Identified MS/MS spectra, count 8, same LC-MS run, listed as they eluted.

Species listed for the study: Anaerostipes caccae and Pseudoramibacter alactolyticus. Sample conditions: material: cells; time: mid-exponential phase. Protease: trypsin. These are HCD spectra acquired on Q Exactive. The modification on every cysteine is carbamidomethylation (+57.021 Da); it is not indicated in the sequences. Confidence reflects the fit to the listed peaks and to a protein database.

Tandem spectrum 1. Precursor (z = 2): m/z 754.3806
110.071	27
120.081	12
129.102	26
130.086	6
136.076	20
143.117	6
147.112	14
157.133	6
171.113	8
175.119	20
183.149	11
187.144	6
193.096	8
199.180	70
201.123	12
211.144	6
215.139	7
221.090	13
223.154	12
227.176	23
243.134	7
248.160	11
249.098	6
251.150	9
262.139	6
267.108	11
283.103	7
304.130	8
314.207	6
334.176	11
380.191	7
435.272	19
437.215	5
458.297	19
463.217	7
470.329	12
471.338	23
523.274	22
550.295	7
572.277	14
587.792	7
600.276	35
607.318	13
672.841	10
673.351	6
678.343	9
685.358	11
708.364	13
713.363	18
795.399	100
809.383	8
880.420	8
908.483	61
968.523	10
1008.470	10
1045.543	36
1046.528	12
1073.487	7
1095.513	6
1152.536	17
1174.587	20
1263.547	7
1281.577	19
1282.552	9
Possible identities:
1. YGIEHISTGDLFR (confidence 0.99)
Measured neutral mass: 1506.747 Da
Ions assigned:
110.071	27	immonium H
120.081	12	immonium F
129.102	26	?
130.086	6	?
136.076	20	immonium Y
143.117	6	internal-GI-CO
147.112	14	?
157.133	6	?
171.113	8	internal-GI
175.119	20	y1
183.149	11	?
187.144	6	?
193.096	8	a2
199.180	70	?
201.123	12	internal-IS
211.144	6	?
215.139	7	internal-IE-CO
221.090	13	b2
223.154	12	internal-HI-CO
227.176	23	?
243.134	7	internal-IE
248.160	11	?
249.098	6	internal-EH-H2O
251.150	9	internal-HI
262.139	6	?
267.108	11	internal-EH
283.103	7	?
304.130	8	?
314.207	6	?
334.176	11	b3
380.191	7	internal-IEH
435.272	19	y3
437.215	5	internal-GIEH
458.297	19	?
463.217	7	b4
470.329	12	?
471.338	23	?
523.274	22	y9^2
550.295	7	y4
572.277	14	a5
587.792	7	y10^2
600.276	35	b5
607.318	13	y5
672.841	10	y12^2
673.351	6	?
678.343	9	?
685.358	11	?
708.364	13	y6
713.363	18	b6
795.399	100	y7
809.383	8	?
880.420	8	?
908.483	61	y8
968.523	10	?
1008.470	10	?
1045.543	36	y9
1046.528	12	?
1073.487	7	b10
1095.513	6	?
1152.536	17	?
1174.587	20	y10
1263.547	7	?
1281.577	19	?
1282.552	9	?

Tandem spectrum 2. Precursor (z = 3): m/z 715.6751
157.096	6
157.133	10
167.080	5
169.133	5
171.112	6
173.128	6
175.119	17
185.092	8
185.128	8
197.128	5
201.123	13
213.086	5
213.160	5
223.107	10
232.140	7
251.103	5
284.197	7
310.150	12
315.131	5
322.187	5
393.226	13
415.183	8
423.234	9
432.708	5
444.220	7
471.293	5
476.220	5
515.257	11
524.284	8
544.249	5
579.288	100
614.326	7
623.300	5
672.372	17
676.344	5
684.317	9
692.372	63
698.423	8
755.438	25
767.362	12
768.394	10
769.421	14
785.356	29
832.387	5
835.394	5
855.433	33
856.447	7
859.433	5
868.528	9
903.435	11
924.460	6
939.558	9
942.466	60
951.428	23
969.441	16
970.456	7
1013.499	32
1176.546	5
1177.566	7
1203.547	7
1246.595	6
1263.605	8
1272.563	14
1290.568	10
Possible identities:
1. ATHLTCTPSYASYLGEAFR (confidence 0.99)
Measured neutral mass: 2144.003 Da
Ions assigned:
157.096	6	internal-PS-CO
157.133	10	?
167.080	5	internal-PS-H2O
169.133	5	?
171.112	6	internal-LG
173.128	6	?
175.119	17	y1
185.092	8	internal-PS
185.128	8	?
197.128	5	?
201.123	13	?
213.086	5	?
213.160	5	?
223.107	10	internal-SY-CO
232.140	7	?
251.103	5	internal-SY
284.197	7	?
310.150	12	b3
315.131	5	?
322.187	5	y2
393.226	13	y3
415.183	8	?
423.234	9	b4
432.708	5	b8-H2O^2
444.220	7	?
471.293	5	?
476.220	5	b9-H2O^2
515.257	11	?
524.284	8	b5
544.249	5	?
579.288	100	y5
614.326	7	?
623.300	5	y11-H2O^2
672.372	17	?
676.344	5	?
684.317	9	b6
692.372	63	y6
698.423	8	?
755.438	25	?
767.362	12	b7-H2O
768.394	10	?
769.421	14	?
785.356	29	b7
832.387	5	?
835.394	5	?
855.433	33	y7
856.447	7	?
859.433	5	?
868.528	9	?
903.435	11	?
924.460	6	y8-H2O
939.558	9	?
942.466	60	y8
951.428	23	b9-H2O
969.441	16	b9
970.456	7	?
1013.499	32	y9
1176.546	5	y10
1177.566	7	?
1203.547	7	b11
1246.595	6	?
1263.605	8	y11
1272.563	14	b12-H2O
1290.568	10	b12

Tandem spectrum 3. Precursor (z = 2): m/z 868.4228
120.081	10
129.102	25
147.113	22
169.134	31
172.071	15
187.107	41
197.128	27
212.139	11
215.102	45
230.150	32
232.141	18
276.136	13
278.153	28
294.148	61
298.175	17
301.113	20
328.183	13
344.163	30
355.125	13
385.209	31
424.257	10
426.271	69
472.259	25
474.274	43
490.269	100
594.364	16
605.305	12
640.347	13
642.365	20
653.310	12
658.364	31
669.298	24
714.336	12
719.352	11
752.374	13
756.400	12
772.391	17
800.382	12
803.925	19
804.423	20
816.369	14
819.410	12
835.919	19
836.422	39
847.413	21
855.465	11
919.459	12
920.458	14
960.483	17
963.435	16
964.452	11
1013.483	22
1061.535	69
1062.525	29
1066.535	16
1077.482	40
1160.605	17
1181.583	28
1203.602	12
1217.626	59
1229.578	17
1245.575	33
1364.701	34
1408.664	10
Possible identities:
1. GNEAFGVTIQMLQDGR (confidence 0.99)
Measured neutral mass: 1734.831 Da
Ions assigned:
120.081	10	immonium F
129.102	25	?
147.113	22	?
169.134	31	?
172.071	15	b2
187.107	41	?
197.128	27	?
212.139	11	?
215.102	45	?
230.150	32	?
232.141	18	y2
276.136	13	?
278.153	28	?
294.148	61	?
298.175	17	?
301.113	20	b3
328.183	13	?
344.163	30	?
355.125	13	b4-NH3
385.209	31	?
424.257	10	?
426.271	69	?
472.259	25	?
474.274	43	?
490.269	100	?
594.364	16	?
605.305	12	?
640.347	13	?
642.365	20	?
653.310	12	?
658.364	31	?
669.298	24	?
714.336	12	?
719.352	11	y6
752.374	13	?
756.400	12	?
772.391	17	?
800.382	12	?
803.925	19	?
804.423	20	?
816.369	14	?
819.410	12	?
835.919	19	?
836.422	39	?
847.413	21	y7
855.465	11	?
919.459	12	?
920.458	14	?
960.483	17	y8
963.435	16	?
964.452	11	?
1013.483	22	?
1061.535	69	y9
1062.525	29	?
1066.535	16	?
1077.482	40	?
1160.605	17	y10
1181.583	28	?
1203.602	12	?
1217.626	59	y11
1229.578	17	?
1245.575	33	?
1364.701	34	y12
1408.664	10	?

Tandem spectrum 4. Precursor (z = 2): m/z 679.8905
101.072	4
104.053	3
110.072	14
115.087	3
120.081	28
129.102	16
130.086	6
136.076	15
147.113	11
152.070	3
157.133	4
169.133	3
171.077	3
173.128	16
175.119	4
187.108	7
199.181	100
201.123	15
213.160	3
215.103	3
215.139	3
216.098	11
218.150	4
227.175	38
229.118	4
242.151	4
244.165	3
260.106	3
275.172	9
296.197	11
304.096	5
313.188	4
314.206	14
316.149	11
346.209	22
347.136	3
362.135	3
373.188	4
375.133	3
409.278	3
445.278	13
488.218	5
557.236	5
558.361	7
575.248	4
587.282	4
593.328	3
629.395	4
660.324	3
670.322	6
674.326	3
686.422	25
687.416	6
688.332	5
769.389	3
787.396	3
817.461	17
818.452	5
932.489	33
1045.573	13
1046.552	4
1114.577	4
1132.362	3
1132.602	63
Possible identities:
1. IISLDMGALVAGAK (confidence 0.99)
Measured neutral mass: 1357.766 Da
Ions assigned:
101.072	4	?
104.053	3	immonium M
110.072	14	?
115.087	3	?
120.081	28	?
129.102	16	y1-H2O
130.086	6	y1-NH3
136.076	15	?
147.113	11	y1
152.070	3	?
157.133	4	?
169.133	3	?
171.077	3	?
173.128	16	?
175.119	4	?
187.108	7	?
199.181	100	a2
201.123	15	y2-NH3
213.160	3	internal-LV
215.103	3	?
215.139	3	?
216.098	11	?
218.150	4	y2
227.175	38	b2
229.118	4	internal-LD
242.151	4	internal-GAL
244.165	3	?
260.106	3	internal-MGA
275.172	9	y3
296.197	11	b3-H2O
304.096	5	internal-DMG
313.188	4	?
314.206	14	b3
316.149	11	internal-SLD
346.209	22	y4
347.136	3	?
362.135	3	?
373.188	4	internal-MGAL
375.133	3	internal-DMGA
409.278	3	b4-H2O
445.278	13	y5
488.218	5	?
557.236	5	?
558.361	7	y6
575.248	4	?
587.282	4	?
593.328	3	?
629.395	4	y7
660.324	3	?
670.322	6	?
674.326	3	?
686.422	25	y8
687.416	6	?
688.332	5	?
769.389	3	?
787.396	3	?
817.461	17	y9
818.452	5	?
932.489	33	y10
1045.573	13	y11
1046.552	4	?
1114.577	4	?
1132.362	3	?
1132.602	63	y12

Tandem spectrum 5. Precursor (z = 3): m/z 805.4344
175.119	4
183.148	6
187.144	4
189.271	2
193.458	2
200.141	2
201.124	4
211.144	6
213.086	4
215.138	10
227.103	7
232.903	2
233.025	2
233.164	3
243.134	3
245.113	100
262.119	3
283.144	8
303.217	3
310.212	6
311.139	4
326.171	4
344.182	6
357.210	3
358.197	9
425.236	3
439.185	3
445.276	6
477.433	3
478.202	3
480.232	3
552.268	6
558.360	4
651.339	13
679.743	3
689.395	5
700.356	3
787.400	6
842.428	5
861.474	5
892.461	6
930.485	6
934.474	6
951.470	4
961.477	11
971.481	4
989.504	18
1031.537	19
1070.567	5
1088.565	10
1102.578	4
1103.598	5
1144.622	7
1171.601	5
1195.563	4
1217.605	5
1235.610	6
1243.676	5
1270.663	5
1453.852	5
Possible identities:
1. YFPEPDLVPIVITDEQIAQVK (confidence 0.90)
Measured neutral mass: 2413.281 Da
Ions assigned:
175.119	4	?
183.148	6	?
187.144	4	?
189.271	2	?
193.458	2	?
200.141	2	?
201.124	4	?
211.144	6	?
213.086	4	?
215.138	10	?
227.103	7	?
232.903	2	?
233.025	2	?
233.164	3	?
243.134	3	?
245.113	100	?
262.119	3	?
283.144	8	a2
303.217	3	?
310.212	6	internal-LVP
311.139	4	b2
326.171	4	internal-PDL
344.182	6	?
357.210	3	y3-NH3
358.197	9	?
425.236	3	internal-PDLV
439.185	3	internal-PEPD
445.276	6	y4
477.433	3	?
478.202	3	?
480.232	3	?
552.268	6	internal-PEPDL
558.360	4	y5
651.339	13	?
679.743	3	?
689.395	5	?
700.356	3	?
787.400	6	?
842.428	5	?
861.474	5	?
892.461	6	?
930.485	6	y8
934.474	6	?
951.470	4	?
961.477	11	b8
971.481	4	?
989.504	18	?
1031.537	19	y9
1070.567	5	?
1088.565	10	?
1102.578	4	?
1103.598	5	?
1144.622	7	y10
1171.601	5	b10
1195.563	4	?
1217.605	5	?
1235.610	6	?
1243.676	5	y11
1270.663	5	b11
1453.852	5	?

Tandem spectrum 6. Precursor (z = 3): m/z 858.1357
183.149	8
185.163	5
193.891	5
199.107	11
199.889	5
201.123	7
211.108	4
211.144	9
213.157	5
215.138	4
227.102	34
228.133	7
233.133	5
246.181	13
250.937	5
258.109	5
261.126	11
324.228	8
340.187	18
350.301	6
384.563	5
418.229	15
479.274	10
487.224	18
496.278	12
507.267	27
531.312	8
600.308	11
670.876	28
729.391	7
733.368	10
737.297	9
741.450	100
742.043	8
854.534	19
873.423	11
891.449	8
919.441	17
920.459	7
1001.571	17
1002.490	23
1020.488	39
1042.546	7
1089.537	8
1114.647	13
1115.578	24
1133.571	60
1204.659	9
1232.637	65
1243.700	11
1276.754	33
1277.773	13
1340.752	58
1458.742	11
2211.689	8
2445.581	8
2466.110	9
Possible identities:
1. VQAAHPEWTIVPEIM[+15.9949]IPLIGDVK (confidence 0.99)
Measured neutral mass: 2571.385 Da
Ions assigned:
183.149	8	internal-IP-CO
185.163	5	internal-IV-CO
193.891	5	?
199.107	11	internal-PE-CO
199.889	5	?
201.123	7	?
211.108	4	b2-NH3
211.144	9	internal-IP
213.157	5	internal-IV
215.138	4	internal-TI
227.102	34	internal-PE
228.133	7	b2
233.133	5	internal-IM[+15.9949]-CO
246.181	13	y2
250.937	5	?
258.109	5	?
261.126	11	internal-IM[+15.9949]
324.228	8	internal-IPL
340.187	18	internal-PEI
350.301	6	?
384.563	5	?
418.229	15	y4
479.274	10	a5
487.224	18	internal-PEIM[+15.9949]
496.278	12	internal-PLIGD
507.267	27	b5
531.312	8	y5
600.308	11	internal-PEIM[+15.9949]I
670.876	28	y12^2
729.391	7	?
733.368	10	b7
737.297	9	?
741.450	100	y7
742.043	8	?
854.534	19	y8
873.423	11	?
891.449	8	a8
919.441	17	b8
920.459	7	?
1001.571	17	y9
1002.490	23	?
1020.488	39	b9
1042.546	7	?
1089.537	8	?
1114.647	13	y10
1115.578	24	?
1133.571	60	b10
1204.659	9	?
1232.637	65	b11
1243.700	11	y11
1276.754	33	y12-CH4SO
1277.773	13	?
1340.752	58	y12
1458.742	11	b13
2211.689	8	?
2445.581	8	?
2466.110	9	?

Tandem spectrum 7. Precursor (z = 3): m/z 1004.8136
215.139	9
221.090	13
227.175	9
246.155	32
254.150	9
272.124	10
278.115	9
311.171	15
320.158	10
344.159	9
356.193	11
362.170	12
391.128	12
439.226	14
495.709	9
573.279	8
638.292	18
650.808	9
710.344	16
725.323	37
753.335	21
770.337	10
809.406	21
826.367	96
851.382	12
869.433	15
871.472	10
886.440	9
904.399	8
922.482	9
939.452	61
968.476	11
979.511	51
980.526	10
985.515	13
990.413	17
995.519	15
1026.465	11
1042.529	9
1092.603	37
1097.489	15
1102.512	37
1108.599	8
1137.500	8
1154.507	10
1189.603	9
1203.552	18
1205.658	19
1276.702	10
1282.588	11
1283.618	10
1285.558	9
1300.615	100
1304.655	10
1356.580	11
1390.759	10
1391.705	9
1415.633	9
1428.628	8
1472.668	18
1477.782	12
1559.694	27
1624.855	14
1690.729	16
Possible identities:
1. AVM[+15.9949]HDAQCLAGM[+15.9949]AFSNALLGIVHSMAHK (confidence 0.90)
Measured neutral mass: 3011.419 Da
Ions assigned:
215.139	9	?
221.090	13	?
227.175	9	?
246.155	32	?
254.150	9	b3-CH4SO
272.124	10	?
278.115	9	?
311.171	15	?
320.158	10	?
344.159	9	?
356.193	11	?
362.170	12	?
391.128	12	?
439.226	14	?
495.709	9	?
573.279	8	y5
638.292	18	?
650.808	9	?
710.344	16	y6
725.323	37	?
753.335	21	?
770.337	10	?
809.406	21	y7
826.367	96	?
851.382	12	?
869.433	15	?
871.472	10	?
886.440	9	?
904.399	8	b17^2
922.482	9	y8
939.452	61	?
968.476	11	?
979.511	51	y9
980.526	10	?
985.515	13	?
990.413	17	?
995.519	15	?
1026.465	11	?
1042.529	9	y20^2
1092.603	37	y10
1097.489	15	?
1102.512	37	b21^2
1108.599	8	?
1137.500	8	?
1154.507	10	?
1189.603	9	?
1203.552	18	?
1205.658	19	y11
1276.702	10	y12
1282.588	11	?
1283.618	10	?
1285.558	9	?
1300.615	100	?
1304.655	10	?
1356.580	11	?
1390.759	10	y13
1391.705	9	?
1415.633	9	?
1428.628	8	?
1472.668	18	?
1477.782	12	y14
1559.694	27	?
1624.855	14	y15
1690.729	16	?

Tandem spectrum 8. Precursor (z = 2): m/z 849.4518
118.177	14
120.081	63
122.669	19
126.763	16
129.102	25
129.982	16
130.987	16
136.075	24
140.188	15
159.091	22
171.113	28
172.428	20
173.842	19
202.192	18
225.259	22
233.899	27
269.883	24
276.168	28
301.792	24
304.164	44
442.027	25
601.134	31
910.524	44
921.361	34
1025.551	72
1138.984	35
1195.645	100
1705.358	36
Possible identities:
1. FGVAQGIDFVAASFIR (confidence 0.90)
Measured neutral mass: 1696.889 Da
Ions assigned:
118.177	14	?
120.081	63	immonium F
122.669	19	?
126.763	16	?
129.102	25	?
129.982	16	?
130.987	16	?
136.075	24	?
140.188	15	?
159.091	22	?
171.113	28	internal-VA
172.428	20	?
173.842	19	?
202.192	18	?
225.259	22	?
233.899	27	?
269.883	24	?
276.168	28	a3
301.792	24	?
304.164	44	b3
442.027	25	?
601.134	31	?
910.524	44	y8
921.361	34	?
1025.551	72	y9
1138.984	35	?
1195.645	100	y11
1705.358	36	?